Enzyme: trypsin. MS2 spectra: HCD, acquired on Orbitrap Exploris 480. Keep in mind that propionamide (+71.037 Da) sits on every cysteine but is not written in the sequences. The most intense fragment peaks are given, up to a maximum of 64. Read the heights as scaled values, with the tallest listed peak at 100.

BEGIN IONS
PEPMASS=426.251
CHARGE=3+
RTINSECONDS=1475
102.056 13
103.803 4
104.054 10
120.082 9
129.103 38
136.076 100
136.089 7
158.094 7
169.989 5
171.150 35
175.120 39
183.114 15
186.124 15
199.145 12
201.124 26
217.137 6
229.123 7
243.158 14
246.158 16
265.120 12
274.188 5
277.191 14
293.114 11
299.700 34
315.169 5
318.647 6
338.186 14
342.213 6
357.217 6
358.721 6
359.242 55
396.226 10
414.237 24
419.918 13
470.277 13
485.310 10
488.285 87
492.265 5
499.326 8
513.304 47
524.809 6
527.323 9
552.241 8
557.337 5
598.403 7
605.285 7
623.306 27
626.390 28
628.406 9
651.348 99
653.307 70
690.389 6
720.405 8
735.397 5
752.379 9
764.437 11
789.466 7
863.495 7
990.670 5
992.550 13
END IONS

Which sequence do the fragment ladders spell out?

The precursor m/z of 426.251 at charge 3+ translates to a neutral mass of 1275.731 Da.

y series, reading in from the C-terminus, initial value water plus a proton (19.018):
y1 175.120: +156.102 = R
y2 246.158: +71.038 = A
y3 359.242: +113.084 = L/I
y4 488.285: +129.043 = E
y5 651.348: +163.063 = Y
y6 764.437: +113.089 = L/I
y7 863.495: +99.058 = V
y8 992.550: +129.055 = E
Gap from the last y ion to MH+: 284.19 = possibly K + R (order not shown)

b ladder, read from the N-terminal end, beginning with a proton (1.007):
b 414.237: +413.230 = an unresolved gap
b 513.304: +99.067 = V
b 626.390: +113.086 = L/I

Putting the steps together: <gap 284.19>EVLYELAR. This is not a full sequence. L is written for L/I.

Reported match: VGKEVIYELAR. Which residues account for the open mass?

284.19 = VGK (calculated 284.185)
Whole peptide: calculated 1275.719 Da, measured 1275.731.

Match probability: 90%
Assignments: 175.120 -> y1 +R, 246.158 -> y2 +A, 359.242 -> y3 +L, 488.285 -> y4 +E, 651.348 -> y5 +Y, 764.437 -> y6 +I, 863.495 -> y7 +V, 992.550 -> y8 +E, 414.237 -> b4, 513.304 -> b5 +V, 626.390 -> b6 +I, 158.094 -> y1-NH3, 342.213 -> y3-NH3, 470.277 -> y4-H2O, 396.226 -> b4-H2O, 129.103 -> a2, 485.310 -> a5, 186.124 -> GK internal, 265.120 -> YE-CO internal, 293.114 -> YE internal, 315.169 -> GKE internal, 357.217 -> KEV internal, 102.056 -> imm E, 136.076 -> imm Y